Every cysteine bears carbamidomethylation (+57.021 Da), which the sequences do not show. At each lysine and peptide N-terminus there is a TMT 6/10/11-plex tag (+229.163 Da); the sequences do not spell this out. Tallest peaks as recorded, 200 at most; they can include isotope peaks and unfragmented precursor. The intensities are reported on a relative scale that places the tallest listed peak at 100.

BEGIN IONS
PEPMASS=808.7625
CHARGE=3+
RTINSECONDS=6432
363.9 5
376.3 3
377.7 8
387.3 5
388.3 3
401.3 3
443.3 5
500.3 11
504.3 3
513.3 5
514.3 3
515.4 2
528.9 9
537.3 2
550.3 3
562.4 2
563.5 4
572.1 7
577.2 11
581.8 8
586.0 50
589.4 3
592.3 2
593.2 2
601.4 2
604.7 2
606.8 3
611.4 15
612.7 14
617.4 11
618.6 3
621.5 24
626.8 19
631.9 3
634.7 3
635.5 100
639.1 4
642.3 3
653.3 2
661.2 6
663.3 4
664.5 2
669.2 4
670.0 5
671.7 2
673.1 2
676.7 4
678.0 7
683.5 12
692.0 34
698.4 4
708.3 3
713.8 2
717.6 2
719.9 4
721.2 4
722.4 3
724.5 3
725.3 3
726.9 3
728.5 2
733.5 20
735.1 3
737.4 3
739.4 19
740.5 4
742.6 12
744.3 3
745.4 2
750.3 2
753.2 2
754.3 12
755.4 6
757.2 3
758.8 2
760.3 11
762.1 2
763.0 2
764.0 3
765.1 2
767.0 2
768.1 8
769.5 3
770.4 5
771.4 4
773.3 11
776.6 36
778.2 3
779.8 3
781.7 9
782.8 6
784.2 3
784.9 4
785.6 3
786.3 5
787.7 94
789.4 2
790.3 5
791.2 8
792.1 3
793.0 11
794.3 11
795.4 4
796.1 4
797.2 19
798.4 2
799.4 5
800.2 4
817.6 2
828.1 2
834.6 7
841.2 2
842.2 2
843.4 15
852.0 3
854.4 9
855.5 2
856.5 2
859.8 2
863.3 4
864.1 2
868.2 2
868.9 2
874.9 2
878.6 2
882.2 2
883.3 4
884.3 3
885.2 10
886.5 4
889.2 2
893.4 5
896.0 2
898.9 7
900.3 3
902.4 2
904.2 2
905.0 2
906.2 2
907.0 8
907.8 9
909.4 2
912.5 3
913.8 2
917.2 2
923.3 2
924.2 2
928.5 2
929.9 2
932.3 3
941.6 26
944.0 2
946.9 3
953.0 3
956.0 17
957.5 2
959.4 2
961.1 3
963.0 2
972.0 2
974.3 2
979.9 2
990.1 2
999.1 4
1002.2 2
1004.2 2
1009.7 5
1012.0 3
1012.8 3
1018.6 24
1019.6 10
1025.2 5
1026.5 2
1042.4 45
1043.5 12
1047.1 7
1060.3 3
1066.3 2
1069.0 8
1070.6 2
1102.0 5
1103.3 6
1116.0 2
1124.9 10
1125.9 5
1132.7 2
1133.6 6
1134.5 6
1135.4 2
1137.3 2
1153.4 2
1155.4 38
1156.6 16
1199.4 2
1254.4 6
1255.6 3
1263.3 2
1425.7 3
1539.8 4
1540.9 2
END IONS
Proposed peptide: CNLHMNGNVITSDQPILLR, very strong
Molecular formula: C100[13C]4H175N30[15N]O31S2
Calculated monoisotopic mass: 2423.2616 Da
Error: +1.7 ppm
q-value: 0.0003
Source protein: Polymerase delta-interacting protein 3 (POLDIP3, Q9BY77)
Protein positions: 346-364
Residues the ladder does not order: C1-N2, I16-R19
Assignments: 500.3 (b6++), 504.3 (b2), 528.9 (b7++), 586.0 (b8++), 611.4 (y5), 617.4 (b3), 618.6 (b3 isotope), 626.8 (b9-NH3++ or b9-H2O++), 635.5 (b9++), 692.0 (b10++), 733.5 (b11-H2O++), 739.4 (y6), 740.5 (y6 isotope), 742.6 (b11++), 754.3 (b4), 755.4 (b4 isotope), 843.4 (b13++), 854.4 (y7), 855.5 (y7 isotope), 885.2 (b5), 907.8 (b14++), 941.6 (y8), 956.0 (b15++), 1042.4 (y9), 1043.5 (y9 isotope), 1155.4 (y10), 1156.6 (y10 isotope), 1425.7 (y13), 1539.8 (y14), 1540.9 (y14 isotope)

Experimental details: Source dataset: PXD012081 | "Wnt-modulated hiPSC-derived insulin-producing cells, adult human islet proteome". Origin (species): Homo sapiens. Sample details: run type: fraction series; material: hiPSC-derived pancreatic endocrine cells and adult pancreatic islets (mixed in TMT pool); extract: basic pH reversed-phase peptide fraction. Digestion enzyme: trypsin. The instrument in this experiment was Orbitrap Fusion; ions were fragmented by CID. Fragment m/z values are accurate only to about 0.5.